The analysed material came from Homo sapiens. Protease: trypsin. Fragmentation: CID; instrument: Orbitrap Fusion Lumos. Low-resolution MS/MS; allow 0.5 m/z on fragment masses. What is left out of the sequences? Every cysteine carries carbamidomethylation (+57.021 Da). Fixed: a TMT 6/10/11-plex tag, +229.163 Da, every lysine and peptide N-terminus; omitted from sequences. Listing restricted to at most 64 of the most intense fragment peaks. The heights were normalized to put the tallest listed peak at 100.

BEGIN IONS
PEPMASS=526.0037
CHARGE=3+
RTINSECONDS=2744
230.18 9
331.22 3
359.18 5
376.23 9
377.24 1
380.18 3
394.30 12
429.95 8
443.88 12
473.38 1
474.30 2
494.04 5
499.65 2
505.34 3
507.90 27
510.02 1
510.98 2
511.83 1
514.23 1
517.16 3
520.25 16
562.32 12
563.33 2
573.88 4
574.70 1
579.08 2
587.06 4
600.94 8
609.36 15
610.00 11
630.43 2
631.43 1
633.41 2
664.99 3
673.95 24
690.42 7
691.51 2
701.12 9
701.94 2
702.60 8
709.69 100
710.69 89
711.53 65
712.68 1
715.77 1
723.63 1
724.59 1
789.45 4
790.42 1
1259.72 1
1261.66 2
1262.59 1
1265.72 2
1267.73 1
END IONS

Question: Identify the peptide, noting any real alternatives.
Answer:
1) EAKVQWK (confidence 0.99)

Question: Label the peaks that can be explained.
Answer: 376.23 = y1 +K; 562.32 = y2 +W; 690.42 = y3 +Q; 789.45 = y4 +V; 573.88 = y5²⁺ +K; 609.36 = y6²⁺ +A; 394.30 = b3²⁺ +EAK; 443.88 = b4²⁺ +V; 507.90 = b5²⁺ +Q; 331.22 = a1; 520.25 = p-H2O³⁺; 377.24 = y1+i; 563.33 = y2+i; 691.51 = y3+i; 790.42 = y4+i

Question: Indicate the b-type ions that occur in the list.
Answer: b3, b4 and b5.

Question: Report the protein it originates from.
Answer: Immunoglobulin kappa constant (IGKC, P01834), residues 36 to 42 (other genes whose proteins hold it: 1).